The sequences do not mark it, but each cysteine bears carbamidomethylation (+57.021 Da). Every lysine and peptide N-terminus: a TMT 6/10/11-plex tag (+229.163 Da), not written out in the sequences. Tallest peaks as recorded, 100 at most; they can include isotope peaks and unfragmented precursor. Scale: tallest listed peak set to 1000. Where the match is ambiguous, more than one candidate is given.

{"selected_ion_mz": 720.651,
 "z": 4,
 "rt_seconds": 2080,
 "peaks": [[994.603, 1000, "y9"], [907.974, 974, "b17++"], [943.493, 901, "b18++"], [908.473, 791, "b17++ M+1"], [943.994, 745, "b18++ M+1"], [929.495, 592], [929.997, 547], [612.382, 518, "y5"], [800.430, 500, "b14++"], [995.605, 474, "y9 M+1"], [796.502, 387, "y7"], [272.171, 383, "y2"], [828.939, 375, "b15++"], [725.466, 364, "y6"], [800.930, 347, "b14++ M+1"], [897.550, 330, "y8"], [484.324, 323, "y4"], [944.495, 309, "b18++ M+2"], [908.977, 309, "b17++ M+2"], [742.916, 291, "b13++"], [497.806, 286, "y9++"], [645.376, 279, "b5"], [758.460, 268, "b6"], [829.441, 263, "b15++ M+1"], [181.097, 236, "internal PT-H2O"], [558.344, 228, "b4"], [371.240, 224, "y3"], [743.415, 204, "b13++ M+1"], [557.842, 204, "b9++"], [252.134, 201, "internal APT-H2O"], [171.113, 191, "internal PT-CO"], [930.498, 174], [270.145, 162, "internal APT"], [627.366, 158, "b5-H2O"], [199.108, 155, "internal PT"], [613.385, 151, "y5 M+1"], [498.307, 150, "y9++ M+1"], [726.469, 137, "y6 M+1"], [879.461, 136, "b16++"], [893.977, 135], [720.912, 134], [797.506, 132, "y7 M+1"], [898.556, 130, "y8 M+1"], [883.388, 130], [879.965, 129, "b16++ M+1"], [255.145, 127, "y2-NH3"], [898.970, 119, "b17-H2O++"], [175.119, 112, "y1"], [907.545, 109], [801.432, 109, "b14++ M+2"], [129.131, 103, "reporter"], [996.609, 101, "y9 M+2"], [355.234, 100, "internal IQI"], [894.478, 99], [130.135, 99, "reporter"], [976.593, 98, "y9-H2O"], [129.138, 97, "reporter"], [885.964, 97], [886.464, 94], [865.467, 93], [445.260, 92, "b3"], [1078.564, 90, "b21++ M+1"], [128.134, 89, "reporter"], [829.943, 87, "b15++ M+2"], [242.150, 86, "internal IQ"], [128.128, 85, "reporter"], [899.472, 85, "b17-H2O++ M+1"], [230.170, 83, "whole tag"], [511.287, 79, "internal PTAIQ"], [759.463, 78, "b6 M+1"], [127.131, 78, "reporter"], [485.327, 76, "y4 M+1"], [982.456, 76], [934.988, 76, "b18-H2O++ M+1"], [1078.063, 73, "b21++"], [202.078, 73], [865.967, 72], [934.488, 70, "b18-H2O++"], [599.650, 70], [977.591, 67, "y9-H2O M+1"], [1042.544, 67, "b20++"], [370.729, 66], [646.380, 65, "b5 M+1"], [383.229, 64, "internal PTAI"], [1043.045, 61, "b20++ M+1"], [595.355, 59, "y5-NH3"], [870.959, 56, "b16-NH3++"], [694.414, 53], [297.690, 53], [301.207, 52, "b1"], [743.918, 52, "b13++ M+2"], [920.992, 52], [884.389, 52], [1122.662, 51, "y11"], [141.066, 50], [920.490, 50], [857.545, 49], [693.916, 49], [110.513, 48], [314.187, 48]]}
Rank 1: AGSLSLVTRPTGDDGTGAPTAIQIVPR (confident, 99%)
Elemental formula: C121[13C]4H212N35[15N]O41; Calculated mass: 2878.5715 Da; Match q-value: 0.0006; Residues whose order the peaks leave open: G2-S3, V7-R9, P10-D13

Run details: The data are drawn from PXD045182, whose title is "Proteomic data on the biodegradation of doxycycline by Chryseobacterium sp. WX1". The sample was obtained from Chryseobacterium sp. P567. Proteolysis was carried out with trypsin. MS instrument: Orbitrap Exploris 480 | fragmentation: HCD.